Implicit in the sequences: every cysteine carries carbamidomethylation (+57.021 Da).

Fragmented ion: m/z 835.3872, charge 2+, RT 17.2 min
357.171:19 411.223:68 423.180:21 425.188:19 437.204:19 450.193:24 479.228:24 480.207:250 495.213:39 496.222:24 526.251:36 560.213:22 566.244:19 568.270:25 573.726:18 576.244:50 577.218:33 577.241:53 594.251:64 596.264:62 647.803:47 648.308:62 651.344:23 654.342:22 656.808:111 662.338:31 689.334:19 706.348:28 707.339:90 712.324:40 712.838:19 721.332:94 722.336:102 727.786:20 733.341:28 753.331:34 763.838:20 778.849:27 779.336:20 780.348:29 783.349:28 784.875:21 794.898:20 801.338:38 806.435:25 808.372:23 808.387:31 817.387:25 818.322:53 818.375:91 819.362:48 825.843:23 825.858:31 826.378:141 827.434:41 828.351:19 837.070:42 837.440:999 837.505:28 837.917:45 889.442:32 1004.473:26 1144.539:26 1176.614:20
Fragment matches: y3 at 411.223 | b4 at 495.213 | y4 at 526.251 | a5 at 568.270 | b5 at 596.264 | y11-H2O++ at 647.803 | y11-NH3++ at 648.308 | y5 at 654.342 | y11++ at 656.808 | y12-H2O++ at 712.324 | y12++ at 721.332 | b13-H2O++ at 753.331 | y13++ at 778.849 | prec-H2O++ at 826.378 | b10 at 1144.539
Interpretation: IDEHTADYAKDYTK, 99%
PTMs: none
Intensity explained: 23%
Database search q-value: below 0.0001
Precursor neutral mass: 1668.760 Da

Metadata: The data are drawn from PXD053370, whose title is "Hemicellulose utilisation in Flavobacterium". Sample from Flavobacterium sp. F52. Sample details: strain: DSM2064 (UW101); material: whole cells; medium: minimal A medium with glucose. Protease: trypsin. Tandem mass spectra were obtained on Orbitrap Fusion.